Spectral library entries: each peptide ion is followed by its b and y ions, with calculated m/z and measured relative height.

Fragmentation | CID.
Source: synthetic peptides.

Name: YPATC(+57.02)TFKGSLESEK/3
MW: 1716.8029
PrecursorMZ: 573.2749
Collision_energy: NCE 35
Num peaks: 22
261.123 5 b2
332.160 3 b3
363.187 4 y3
439.235 3 y8²⁺
492.230 3 y4
512.769 22 y9²⁺
557.255 3 b10²⁺
563.293 7 y10²⁺
605.314 3 y5
613.797 1 b11²⁺
643.308 7 y11²⁺
678.319 3 b12²⁺
692.346 8 y6
693.832 16 y12²⁺
694.286 12 b6
721.835 3 b13²⁺
729.351 100 y13²⁺
749.368 9 y7
777.877 78 y14²⁺
786.356 7 b14²⁺
841.355 1 b7
877.463 1 y8

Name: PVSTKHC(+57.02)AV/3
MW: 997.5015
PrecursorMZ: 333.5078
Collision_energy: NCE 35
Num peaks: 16
118.086 10 y1
189.123 4 y2
197.128 17 b2
284.160 2 b3
307.658 1 y5²⁺
325.685 6 b6²⁺
349.154 7 y3
358.181 2 y6²⁺
385.208 1 b4
401.697 100 y7²⁺
405.700 9 b7²⁺
441.219 52 b8²⁺
451.232 75 y8²⁺
486.213 2 y4
513.303 2 b5
614.308 3 y5

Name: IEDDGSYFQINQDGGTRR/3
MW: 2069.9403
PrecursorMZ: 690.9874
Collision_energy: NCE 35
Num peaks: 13
243.134 6 b2
358.161 1 b3
452.223 1 y8²⁺
473.188 2 b4
546.311 1 y5
572.794 1 y10²⁺
646.329 3 y11²⁺
727.860 5 y12²⁺
771.376 4 y13²⁺
799.887 11 y14²⁺
857.401 10 y15²⁺
914.914 100 y16²⁺
979.435 17 y17²⁺

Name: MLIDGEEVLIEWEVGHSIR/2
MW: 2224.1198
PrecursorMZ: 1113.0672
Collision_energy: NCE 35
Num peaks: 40
358.216 2 b3
375.235 8 y3
473.243 5 b4
512.294 17 y4
530.264 5 b5
556.778 2 y9²⁺
569.315 48 y5
613.320 3 y10²⁺
659.307 8 b6
668.384 45 y6
669.862 18 y11²⁺
719.396 5 y12²⁺
783.917 5 y13²⁺
788.349 10 b7
797.426 42 y7
848.439 3 y14²⁺
876.949 61 y15²⁺
887.418 40 b8
925.953 4 b16²⁺
934.463 18 y16²⁺
969.469 3 b17²⁺
983.506 100 y8
991.005 20 y17²⁺
1000.502 36 b9
1047.547 5 y18²⁺
1225.632 87 y10
1242.629 12 b11
1338.716 80 y11
1428.708 4 b12
1437.785 27 y12
1557.750 5 b13
1566.828 15 y13
1656.819 4 b14
1695.870 3 y14
1713.840 1 b15
1752.891 4 y15
1850.899 6 b16
1867.918 4 y16
1937.931 2 b17
1981.003 1 y17

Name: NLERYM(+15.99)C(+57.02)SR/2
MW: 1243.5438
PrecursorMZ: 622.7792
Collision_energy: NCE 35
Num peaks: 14
228.134 23 b2
357.177 8 b3
422.182 23 y3
444.694 100 y6²⁺
509.216 8 y7²⁺
513.278 31 b4
535.723 8 b8²⁺
565.758 15 y8²⁺
569.217 38 y4
676.341 8 b5
732.280 38 y5
823.377 23 b6
983.407 15 b7
1070.439 23 b8